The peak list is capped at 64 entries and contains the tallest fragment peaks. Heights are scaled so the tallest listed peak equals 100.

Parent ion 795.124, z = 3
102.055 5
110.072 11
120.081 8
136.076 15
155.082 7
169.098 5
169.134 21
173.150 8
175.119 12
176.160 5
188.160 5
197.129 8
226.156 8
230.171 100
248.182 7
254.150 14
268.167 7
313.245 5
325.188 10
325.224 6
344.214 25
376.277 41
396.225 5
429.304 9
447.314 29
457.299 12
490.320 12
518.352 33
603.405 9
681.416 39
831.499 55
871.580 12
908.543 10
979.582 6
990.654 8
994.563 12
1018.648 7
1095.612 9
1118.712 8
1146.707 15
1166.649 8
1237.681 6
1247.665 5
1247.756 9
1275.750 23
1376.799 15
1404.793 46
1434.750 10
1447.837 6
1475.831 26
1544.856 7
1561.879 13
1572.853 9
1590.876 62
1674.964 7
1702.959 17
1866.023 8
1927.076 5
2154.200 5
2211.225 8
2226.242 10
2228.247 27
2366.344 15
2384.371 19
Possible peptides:
1. [+229.1629]-NIGK[+229.1629]FQEEANIYAAK[+229.1629], probability 0.50
2. [+229.1629]-NIGK[+229.1629]FQEEANLYAAK[+229.1629], probability 0.50
Neutral mass: 2382.350 Da
Peak annotations (best match):
102.055,imm(E)
120.081,imm(F)
136.076,imm(Y)
230.171,cleaved tag
344.214,b1
376.277,y1
429.304,a2
447.314,y2
457.299,b2
518.352,y3
681.416,y4
871.580,b4
908.543,y6
979.582,y7
990.654,a5
1018.648,b5
1118.712,a6
1146.707,b6
1247.756,a7
1275.750,b7
1376.799,a8
1404.793,b8
1447.837,a9
1475.831,b9
1572.853,b10-NH3
1674.964,a11
1702.959,b11
1866.023,b12
1927.076,y13

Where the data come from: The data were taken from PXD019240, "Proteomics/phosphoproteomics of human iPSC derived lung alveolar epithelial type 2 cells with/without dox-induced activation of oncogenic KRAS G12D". Sample organism: Homo sapiens. Sample conditions: strain: iPSC line with NKX2-1 GFP and SFTPC tdTomato reporters; material: iPSC-derived alveolar epithelial type 2 cells; genotype: doxycycline-inducible KRAS G12D in AAVS1; extract: whole proteome; tmt mix: doxycycline vs vehicle. The proteins underwent trypsin digestion. Tandem mass spectra were obtained on Q Exactive HF-X. Processing: isotope clusters collapsed and converted to charge 1; other peaks left as measured.